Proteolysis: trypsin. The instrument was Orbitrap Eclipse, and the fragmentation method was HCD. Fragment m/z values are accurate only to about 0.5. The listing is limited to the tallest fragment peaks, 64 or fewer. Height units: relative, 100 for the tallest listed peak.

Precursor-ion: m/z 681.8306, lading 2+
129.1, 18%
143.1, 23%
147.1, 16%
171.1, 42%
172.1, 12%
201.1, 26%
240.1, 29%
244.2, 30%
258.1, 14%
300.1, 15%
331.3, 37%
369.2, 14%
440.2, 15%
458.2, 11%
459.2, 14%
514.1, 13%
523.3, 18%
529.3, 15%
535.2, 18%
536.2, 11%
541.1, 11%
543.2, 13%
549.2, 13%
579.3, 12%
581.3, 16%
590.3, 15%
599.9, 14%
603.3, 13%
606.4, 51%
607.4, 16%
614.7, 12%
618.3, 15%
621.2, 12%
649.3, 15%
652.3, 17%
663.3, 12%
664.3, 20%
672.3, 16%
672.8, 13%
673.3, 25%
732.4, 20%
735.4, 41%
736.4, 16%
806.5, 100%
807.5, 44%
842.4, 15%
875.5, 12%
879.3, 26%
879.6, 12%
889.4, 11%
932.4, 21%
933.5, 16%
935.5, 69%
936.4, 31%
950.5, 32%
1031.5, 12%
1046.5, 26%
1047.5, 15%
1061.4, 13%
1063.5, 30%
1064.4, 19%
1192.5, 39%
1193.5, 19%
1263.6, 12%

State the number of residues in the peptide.
12 residues long.

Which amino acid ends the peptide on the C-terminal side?
Lysine, K.

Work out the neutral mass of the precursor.
1361.647 Da. Working: subtract the proton mass 1.00728 from the m/z, then multiply by 2.

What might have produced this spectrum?
* VAEQEAEFQSPK, probability 0.99

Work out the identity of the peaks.
147.1: y1, 244.2: y2, 331.3: y3, 459.2: y4, 606.4: y5, 735.4: y6, 806.5: y7, 935.5: y8, 1063.5: y9, 1192.5: y10, 1263.6: y11, 171.1: b2, 300.1: b3, 129.1: y1-H2O, 1046.5: y9-NH3, 143.1: a2, 529.3: a5, 672.8: p-H2O++, 607.4: y5 M+1, 736.4: y6 M+1, 807.5: y7 M+1, 936.4: y8 M+1, 1047.5: y9-NH3 M+1, 1064.4: y9 M+1, 1193.5: y10 M+1